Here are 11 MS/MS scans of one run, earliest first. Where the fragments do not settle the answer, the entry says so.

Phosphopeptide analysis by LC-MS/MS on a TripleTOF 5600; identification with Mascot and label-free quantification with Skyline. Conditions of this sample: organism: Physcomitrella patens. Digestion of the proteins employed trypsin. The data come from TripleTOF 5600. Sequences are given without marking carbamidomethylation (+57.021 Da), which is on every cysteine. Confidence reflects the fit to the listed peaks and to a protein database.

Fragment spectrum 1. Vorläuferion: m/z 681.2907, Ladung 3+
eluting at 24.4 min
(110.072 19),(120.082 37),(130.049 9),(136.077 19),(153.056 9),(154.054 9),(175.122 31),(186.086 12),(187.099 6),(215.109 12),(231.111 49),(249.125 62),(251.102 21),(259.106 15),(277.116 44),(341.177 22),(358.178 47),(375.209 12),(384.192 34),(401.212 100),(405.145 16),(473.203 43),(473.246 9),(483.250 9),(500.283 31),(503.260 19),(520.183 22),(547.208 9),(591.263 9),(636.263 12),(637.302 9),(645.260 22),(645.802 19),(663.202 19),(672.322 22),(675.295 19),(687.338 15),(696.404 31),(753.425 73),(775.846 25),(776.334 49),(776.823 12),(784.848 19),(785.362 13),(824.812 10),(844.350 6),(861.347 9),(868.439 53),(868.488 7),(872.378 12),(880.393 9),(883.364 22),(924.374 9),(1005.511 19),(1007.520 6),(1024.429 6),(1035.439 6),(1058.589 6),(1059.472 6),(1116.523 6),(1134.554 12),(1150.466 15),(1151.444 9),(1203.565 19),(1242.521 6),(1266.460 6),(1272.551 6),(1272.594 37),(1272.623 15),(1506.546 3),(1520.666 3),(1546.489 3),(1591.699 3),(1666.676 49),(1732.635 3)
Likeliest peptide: EFVDYSS[+79.9663]EHDGPVVPER (60%); EFVDYS[+79.9663]SEHDGPVVPER (35%)
Peak identities (first sequence):
110.072,imm. H
120.082,imm. F
136.077,imm. Y
175.122,y1
249.125,a2
251.102,internal-YS
259.106,b2-H2O
277.116,b2
358.178,b3-H2O
384.192,y3-NH3
401.212,y3
473.203,b4-H2O
483.250,y4-NH3
500.283,y4
503.260,y9^2+
636.263,b5-H2O
645.802,y12-H3PO4^2+
696.404,y6
753.425,y7
776.334,y13^2+
784.848,y14-H3PO4^2+
1005.511,y9
1134.554,y10
1203.565,y11-H3PO4
1666.676,y14

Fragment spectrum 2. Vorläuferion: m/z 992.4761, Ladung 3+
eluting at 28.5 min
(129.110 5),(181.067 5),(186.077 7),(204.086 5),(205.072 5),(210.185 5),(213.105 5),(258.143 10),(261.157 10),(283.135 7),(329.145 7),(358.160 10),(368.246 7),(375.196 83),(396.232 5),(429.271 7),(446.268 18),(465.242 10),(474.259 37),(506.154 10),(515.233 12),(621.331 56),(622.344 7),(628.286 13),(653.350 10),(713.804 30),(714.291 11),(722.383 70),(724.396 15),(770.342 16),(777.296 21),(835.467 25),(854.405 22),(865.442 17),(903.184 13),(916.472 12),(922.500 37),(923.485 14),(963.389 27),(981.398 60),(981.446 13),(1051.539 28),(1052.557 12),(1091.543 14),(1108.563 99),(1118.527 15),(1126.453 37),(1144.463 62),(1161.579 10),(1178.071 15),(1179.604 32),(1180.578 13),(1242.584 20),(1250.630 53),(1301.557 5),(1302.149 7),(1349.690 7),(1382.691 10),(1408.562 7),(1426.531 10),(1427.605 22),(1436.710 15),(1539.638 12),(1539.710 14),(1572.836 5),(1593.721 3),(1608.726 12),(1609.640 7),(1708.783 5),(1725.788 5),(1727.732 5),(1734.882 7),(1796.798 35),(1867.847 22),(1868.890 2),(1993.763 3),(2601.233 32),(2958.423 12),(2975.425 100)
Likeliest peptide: M[+15.9949]GADDGTLGFYPNAISVAAGESITFVNNK (99%)
Elemental formula: C130H199N33O45S
Calculated mass: 2974.4019 Da
Cleavages seen: 18 of 28
Stretches of unproven order: M1-D5, G6-L8, G9-F10, N13-I15, N28-K29
Peak identities:
258.143,internal-SVA
261.157,y2
329.145,internal-AAGE
375.196,y3
474.259,y4
506.154,b5
621.331,y5
722.383,y6
777.296,b8
835.467,y7
916.472,y18^2+
922.500,y8
963.389,b10-H2O
981.398,b10
1051.539,y9
1091.543,y10-NH3
1108.563,y10
1126.453,b11-H2O
1144.463,b11
1161.579,y11-H2O
1179.604,y11
1250.630,y12
1349.690,y13
1408.562,b14-H2O
1436.710,y14
1608.726,b16-H2O
1708.783,b17-NH3
1725.788,b17
1734.882,y17
1796.798,b18
1867.847,b19
2601.233,b26

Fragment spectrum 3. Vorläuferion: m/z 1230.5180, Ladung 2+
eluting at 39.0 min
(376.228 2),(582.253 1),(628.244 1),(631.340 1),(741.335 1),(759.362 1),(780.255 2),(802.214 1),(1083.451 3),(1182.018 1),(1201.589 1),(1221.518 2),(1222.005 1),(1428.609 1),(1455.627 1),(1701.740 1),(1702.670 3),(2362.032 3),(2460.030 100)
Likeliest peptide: GSGEDSLLSADESES[+79.9663]PTSGLNAEK (40%); GSGEDSLLSADESESPTS[+79.9663]GLNAEK (5%); GSGEDSLLSADES[+79.9663]ESPTSGLNAEK (5%)
Peak identities (first sequence):
631.340,y6
741.335,b8-H2O
759.362,b8
1083.451,y10
1201.589,y12-H3PO4
1221.518,p-H2O^2+
1222.005,p-NH3^2+
1428.609,y13
2460.030,p

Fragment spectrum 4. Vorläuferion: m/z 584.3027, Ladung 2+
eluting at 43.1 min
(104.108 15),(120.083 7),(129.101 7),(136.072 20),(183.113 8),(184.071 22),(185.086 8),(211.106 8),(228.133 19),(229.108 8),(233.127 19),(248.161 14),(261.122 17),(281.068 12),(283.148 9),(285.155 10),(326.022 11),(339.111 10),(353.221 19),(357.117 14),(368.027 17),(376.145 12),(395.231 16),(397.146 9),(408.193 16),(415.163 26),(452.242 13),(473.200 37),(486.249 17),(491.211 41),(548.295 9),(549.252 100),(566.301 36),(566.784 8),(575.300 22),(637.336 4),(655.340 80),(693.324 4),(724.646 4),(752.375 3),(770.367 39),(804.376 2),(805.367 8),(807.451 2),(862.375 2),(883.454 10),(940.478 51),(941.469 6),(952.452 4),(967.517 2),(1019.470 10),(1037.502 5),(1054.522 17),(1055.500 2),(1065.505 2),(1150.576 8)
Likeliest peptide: LNGLDPYFTK (90%)
Elemental formula: C55H82N12O16
Calculated mass: 1166.5972 Da
Cleavages seen: 7 of 9
Stretches of unproven order: P6-Y7, T9-K10
Peak identities:
120.083,imm. F
129.101,y1-H2O
211.106,b2-NH3
228.133,b2
248.161,y2
285.155,b3
395.231,y3
408.193,internal-PYF
575.300,p-H2O^2+
637.336,y5-H2O
655.340,y5
752.375,y6-H2O
770.367,y6
883.454,y7
940.478,y8
1037.502,y9-NH3
1054.522,y9

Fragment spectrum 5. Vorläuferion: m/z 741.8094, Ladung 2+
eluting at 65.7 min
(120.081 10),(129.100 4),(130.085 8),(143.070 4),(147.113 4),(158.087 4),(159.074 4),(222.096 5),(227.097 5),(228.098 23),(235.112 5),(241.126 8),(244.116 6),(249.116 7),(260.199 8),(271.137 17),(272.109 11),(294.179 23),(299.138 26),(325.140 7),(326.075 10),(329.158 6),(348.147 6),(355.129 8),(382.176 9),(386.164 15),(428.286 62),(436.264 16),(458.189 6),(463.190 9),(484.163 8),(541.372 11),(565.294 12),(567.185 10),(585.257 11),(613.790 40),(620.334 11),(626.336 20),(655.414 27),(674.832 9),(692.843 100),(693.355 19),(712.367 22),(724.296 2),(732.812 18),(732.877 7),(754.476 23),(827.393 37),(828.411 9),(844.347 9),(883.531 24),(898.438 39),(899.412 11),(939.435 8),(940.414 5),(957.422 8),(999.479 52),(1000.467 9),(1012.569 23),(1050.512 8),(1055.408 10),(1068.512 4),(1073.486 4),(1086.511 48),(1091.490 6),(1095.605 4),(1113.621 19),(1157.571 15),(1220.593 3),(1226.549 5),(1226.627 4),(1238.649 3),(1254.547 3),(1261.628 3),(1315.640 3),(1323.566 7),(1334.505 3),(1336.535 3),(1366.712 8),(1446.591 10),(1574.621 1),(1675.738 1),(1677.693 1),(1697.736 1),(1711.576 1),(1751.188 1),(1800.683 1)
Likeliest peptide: SAS[+79.9663]ASTADFEAAFK (95%)
Elemental formula: C61H92N15O26P
Calculated mass: 1481.6076 Da
Cleavages seen: 11 of 13
Stretches of unproven order: S1-A2
Peak identities:
120.081,imm. F
130.085,y1-NH3
147.113,y1
159.074,b2
228.098,b3-H3PO4
294.179,y2
299.138,b4-H3PO4
326.075,b3
386.164,b5-H3PO4
436.264,y4
565.294,y5
567.185,b6-H2O
613.790,y12-H3PO4^2+
712.367,y6
732.812,p-H2O^2+
827.393,y7
898.438,y8
999.479,y9
1068.512,y10-H2O
1086.511,y10
1226.549,y12-H3PO4
1336.535,b13

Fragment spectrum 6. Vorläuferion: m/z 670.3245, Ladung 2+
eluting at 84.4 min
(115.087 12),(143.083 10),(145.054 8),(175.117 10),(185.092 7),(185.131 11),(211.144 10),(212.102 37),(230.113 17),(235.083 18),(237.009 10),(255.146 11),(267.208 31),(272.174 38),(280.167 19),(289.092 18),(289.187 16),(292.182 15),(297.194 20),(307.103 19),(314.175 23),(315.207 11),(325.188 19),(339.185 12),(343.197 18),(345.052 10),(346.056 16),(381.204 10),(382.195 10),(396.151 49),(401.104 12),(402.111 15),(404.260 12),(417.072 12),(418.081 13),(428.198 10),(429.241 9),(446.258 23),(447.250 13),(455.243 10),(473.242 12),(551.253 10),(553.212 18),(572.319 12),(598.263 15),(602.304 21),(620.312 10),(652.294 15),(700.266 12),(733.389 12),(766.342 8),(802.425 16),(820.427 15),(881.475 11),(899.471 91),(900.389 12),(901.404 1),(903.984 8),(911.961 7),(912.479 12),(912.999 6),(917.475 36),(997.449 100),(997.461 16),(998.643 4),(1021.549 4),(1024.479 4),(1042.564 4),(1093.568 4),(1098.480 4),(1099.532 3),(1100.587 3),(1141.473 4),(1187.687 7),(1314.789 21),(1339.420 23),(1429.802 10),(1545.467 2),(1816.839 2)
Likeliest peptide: AASLPSLFGGS[+79.9663]PR (90%); AASLPS[+79.9663]LFGGSPR (5%)
Elemental formula: C56H91N16O20P
Calculated mass: 1338.6333 Da
Cleavages seen: 7 of 12
Stretches of unproven order: S6-F8, G9-S11
Peak identities (first sequence):
115.087,a2
143.083,b2
175.117,y1
212.102,b3-H2O
230.113,b3
255.146,y2-NH3
272.174,y2
325.188,b4-H2O
343.197,b4
455.243,y5-H3PO4
553.212,y5
602.304,y6-H3PO4
802.425,y8-H3PO4
899.471,y9-H3PO4
900.389,y8
997.449,y9

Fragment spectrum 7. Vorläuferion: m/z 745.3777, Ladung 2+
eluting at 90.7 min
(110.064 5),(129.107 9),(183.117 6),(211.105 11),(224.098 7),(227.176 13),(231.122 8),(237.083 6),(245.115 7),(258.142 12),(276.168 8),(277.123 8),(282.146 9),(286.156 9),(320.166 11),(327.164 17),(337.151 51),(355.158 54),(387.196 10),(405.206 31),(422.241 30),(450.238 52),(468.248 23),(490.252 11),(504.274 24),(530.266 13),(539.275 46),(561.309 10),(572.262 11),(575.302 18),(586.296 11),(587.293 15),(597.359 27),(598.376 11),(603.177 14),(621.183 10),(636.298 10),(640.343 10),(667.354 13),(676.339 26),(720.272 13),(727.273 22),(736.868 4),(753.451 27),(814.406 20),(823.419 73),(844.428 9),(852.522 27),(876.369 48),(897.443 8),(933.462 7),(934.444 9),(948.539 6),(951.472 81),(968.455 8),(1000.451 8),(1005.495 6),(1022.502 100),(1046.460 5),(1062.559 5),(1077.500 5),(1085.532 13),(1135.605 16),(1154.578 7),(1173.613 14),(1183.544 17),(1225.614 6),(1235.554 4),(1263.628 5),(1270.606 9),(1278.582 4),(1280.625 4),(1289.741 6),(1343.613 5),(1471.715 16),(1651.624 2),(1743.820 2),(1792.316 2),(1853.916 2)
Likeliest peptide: [-17.0265]-QVGSLAQFTAVEEK (99%)
Elemental formula: C66H104N16O23
Calculated mass: 1488.7460 Da
Cleavages seen: 8 of 13
Stretches of unproven order: Q1-V2, G3-S4, V11-K14
Peak identities:
211.105,b2
258.142,y2-H2O
327.164,a4
337.151,b4-H2O
355.158,b4
450.238,b5-H2O
468.248,b5
504.274,y4
539.275,b6
575.302,y5
667.354,b7
676.339,y6
736.868,p-NH3^2+
814.406,b8
823.419,y7
897.443,b9-H2O
933.462,y8-H2O
934.444,y8-NH3
951.472,y8
1005.495,y9-NH3
1022.502,y9
1135.605,y10

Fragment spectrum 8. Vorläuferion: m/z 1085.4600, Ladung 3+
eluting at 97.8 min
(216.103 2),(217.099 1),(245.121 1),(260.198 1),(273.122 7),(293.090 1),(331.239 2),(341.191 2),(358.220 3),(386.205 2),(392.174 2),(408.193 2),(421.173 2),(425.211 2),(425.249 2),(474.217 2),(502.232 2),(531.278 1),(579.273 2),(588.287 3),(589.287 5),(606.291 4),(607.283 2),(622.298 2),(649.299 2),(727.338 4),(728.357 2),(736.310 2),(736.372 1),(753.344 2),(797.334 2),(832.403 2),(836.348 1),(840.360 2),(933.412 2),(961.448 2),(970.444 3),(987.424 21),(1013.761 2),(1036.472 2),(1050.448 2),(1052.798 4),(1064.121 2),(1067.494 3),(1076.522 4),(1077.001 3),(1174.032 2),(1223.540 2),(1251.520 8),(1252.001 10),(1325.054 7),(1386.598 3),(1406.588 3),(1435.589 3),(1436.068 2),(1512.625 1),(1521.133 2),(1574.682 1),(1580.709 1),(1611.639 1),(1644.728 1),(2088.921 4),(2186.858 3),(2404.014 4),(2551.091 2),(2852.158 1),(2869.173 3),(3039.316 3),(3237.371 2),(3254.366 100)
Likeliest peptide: SQGLGYFGGSNPFEAATM[+15.9949]GS[+79.9663]THEQDEEALK (40%); SQGLGYFGGSNPFEAATM[+15.9949]GST[+79.9663]HEQDEEALK (25%); SQGLGYFGGSNPFEAAT[+79.9663]M[+15.9949]GSTHEQDEEALK (20%)
Peak identities (first sequence):
216.103,b2
245.121,a3
260.198,y2
273.122,b3
331.239,y3
386.205,b4
408.193,y7-NH3^2+
425.211,b5-H2O
588.287,b6-H2O
606.291,b6
753.344,b7
832.403,y7
836.348,y14^2+
961.448,y8
1013.761,y28^3+
1050.448,b11-H2O
1052.798,p-H3PO4^3+
1174.032,y22-H3PO4^2+
1251.520,y23^2+
1325.054,y24^2+
1406.588,y25^2+
1644.728,y15-H3PO4
2088.921,y19-H3PO4
2186.858,y19
2404.014,y23-H3PO4
2551.091,y24-H3PO4
2852.158,y26-NH3
2869.173,y26
3039.316,y28
3254.366,p

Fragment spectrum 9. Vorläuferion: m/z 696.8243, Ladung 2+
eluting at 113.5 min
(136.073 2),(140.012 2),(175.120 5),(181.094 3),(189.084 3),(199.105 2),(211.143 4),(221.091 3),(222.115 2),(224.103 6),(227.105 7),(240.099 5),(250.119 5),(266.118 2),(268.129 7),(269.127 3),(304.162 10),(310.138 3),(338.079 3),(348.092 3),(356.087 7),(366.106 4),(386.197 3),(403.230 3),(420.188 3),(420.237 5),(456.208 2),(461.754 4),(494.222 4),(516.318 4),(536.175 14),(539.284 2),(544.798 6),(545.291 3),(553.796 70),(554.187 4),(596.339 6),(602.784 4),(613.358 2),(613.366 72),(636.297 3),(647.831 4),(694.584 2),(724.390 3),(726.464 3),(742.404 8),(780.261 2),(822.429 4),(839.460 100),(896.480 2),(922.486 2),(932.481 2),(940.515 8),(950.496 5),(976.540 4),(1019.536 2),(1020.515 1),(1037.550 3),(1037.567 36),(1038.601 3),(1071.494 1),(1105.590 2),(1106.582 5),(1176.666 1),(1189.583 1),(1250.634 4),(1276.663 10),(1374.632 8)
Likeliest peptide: STS[+79.9663]PTPEPLVER (99%)
Elemental formula: C56H94N15O24P
Calculated mass: 1391.6334 Da
Cleavages seen: 10 of 11
Stretches of unproven order: S1-T2
Peak identities:
175.120,y1
189.084,b2
211.143,internal-PL
227.105,internal-PE
304.162,y2
338.079,b3-H2O
356.087,b3
366.106,internal-TS[+79.9663]P
386.197,y3-NH3
403.230,y3
420.237,y7^2+
456.208,b5-H3PO4
461.754,y8-H2O^2+
516.318,y4
536.175,b5-H2O
553.796,y10-H3PO4^2+
554.187,b5
596.339,y5-NH3
602.784,y10^2+
613.366,y5
647.831,p-H3PO4^2+
724.390,y6-H2O
742.404,y6
822.429,y7-NH3
839.460,y7
922.486,y8-H2O
940.515,y8
1019.536,y9-H2O
1037.567,y9
1071.494,b10-H2O
1106.582,y10-H3PO4

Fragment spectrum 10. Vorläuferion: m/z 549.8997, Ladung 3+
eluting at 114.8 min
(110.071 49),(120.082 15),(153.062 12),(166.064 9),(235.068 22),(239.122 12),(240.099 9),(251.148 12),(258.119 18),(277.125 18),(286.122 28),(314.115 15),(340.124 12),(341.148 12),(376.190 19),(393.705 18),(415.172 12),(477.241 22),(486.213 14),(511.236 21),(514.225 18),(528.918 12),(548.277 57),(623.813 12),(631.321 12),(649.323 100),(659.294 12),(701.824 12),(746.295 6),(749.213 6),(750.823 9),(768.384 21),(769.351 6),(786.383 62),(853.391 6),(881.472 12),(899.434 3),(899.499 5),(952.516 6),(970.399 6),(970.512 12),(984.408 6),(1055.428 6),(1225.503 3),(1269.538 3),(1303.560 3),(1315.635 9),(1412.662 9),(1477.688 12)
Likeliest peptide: M[+15.9949]SS[+79.9663]FEALHTATNSR (80%); M[+15.9949]S[+79.9663]SFEALHTATNSR (15%)
Peak identities (first sequence):
110.071,imm. H
120.082,imm. F
239.122,y4^2+
251.148,internal-LH
376.190,y3
477.241,y4
548.277,y5
623.813,y11^2+
631.321,y6-H2O
649.323,y6
749.213,b6
750.823,y13^2+
768.384,y7-H2O
769.351,y7-NH3
786.383,y7
881.472,y8-H2O
970.512,y9
1315.635,y12-H3PO4

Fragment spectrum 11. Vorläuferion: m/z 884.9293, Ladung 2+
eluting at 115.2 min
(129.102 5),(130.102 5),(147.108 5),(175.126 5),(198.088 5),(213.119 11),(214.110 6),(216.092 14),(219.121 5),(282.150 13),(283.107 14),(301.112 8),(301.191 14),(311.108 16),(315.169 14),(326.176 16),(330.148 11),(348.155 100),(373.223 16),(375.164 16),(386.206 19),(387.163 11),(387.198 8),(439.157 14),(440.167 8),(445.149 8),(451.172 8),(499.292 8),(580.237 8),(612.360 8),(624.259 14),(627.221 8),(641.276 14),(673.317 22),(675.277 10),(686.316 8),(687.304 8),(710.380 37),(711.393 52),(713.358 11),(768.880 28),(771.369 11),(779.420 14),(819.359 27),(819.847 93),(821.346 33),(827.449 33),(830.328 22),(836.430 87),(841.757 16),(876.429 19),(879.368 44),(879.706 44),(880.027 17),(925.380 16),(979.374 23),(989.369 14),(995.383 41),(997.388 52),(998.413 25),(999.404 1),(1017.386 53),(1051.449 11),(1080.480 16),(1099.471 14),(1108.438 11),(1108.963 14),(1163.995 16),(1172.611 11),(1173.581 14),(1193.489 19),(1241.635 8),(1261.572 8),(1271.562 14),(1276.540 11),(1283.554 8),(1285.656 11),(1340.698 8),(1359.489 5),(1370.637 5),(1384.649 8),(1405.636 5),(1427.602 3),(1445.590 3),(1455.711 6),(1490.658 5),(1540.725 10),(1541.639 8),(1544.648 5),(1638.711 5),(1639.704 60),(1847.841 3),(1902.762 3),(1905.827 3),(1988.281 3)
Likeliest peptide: TNVALLS[+79.9663]KDDATSPTR (85%)
Elemental formula: C70H122N21O30P
Calculated mass: 1767.8404 Da
Cleavages seen: 4 of 15
Stretches of unproven order: T1-V3, L6-S13, P14-R16
Peak identities:
198.088,b2-H2O
315.169,b3
373.223,y3
386.206,b4
499.292,b5
768.880,y14-NH3^2+
876.429,p-NH3^2+